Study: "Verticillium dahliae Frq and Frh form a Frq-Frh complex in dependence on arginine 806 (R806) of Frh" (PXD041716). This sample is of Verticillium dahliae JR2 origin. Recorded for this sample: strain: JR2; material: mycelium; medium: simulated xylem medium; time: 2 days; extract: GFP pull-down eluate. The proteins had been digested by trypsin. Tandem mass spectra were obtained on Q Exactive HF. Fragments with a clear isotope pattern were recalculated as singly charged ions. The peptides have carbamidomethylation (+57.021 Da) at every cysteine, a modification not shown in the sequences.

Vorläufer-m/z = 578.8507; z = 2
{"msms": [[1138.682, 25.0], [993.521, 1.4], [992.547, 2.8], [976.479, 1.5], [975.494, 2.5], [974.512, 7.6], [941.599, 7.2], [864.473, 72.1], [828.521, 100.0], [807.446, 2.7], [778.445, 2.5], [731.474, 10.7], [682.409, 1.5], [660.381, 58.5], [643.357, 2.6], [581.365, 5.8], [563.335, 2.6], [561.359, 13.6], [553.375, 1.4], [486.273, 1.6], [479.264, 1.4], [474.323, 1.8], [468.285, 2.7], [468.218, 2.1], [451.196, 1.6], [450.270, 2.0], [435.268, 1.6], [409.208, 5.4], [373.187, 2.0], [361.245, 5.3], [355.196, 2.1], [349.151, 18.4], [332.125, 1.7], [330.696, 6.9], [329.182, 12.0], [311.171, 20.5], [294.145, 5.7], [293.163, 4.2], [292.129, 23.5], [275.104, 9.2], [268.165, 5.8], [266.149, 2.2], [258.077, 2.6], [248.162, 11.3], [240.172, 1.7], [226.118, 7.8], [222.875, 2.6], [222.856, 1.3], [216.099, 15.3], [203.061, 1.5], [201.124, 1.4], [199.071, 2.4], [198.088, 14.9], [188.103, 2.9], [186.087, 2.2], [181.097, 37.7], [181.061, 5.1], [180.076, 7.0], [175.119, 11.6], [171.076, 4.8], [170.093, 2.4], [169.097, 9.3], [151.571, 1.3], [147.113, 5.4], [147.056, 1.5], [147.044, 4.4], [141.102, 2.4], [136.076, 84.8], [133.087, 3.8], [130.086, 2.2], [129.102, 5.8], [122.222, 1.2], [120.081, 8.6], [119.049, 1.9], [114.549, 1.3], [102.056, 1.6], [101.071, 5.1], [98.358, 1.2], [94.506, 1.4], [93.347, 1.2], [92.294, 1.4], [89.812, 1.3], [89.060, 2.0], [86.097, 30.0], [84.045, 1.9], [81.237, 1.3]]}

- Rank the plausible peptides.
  {"QSLPAVSLLTK": "99%"}

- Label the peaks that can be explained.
  y8 (828.521) | immonium L/I (86.097) | b3-18 (311.171) | b2 (216.099) | b2-18 (198.088) | y5 (561.359) | b3 (329.182) | y2 (248.162) | y7 (731.474) | y9 (941.599) | y1-18 (129.102) | int PAV (268.165) | int PAVSLL (581.365) | b4-17 (409.208) | y1 (147.113) | y3 (361.245) | a1 (101.071) | a2 (188.103) | int PAVSL (468.285) | b8-18 (778.445) | b2-17 (199.071) | y1-17 (130.086) | int PAVS (355.196) | immonium Q-17 (84.045) | y4 (474.323) | b5-18 (479.264)

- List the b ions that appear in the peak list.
  b2 and b3.

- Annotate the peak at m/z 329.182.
  The signal at m/z 329.182 corresponds to b3, namely the first 3 residues (QSL), charge 1+.

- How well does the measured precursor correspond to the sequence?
  The m/z should be 578.8504 in theory, so the error is +0.5 ppm.

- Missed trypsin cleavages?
  It has none.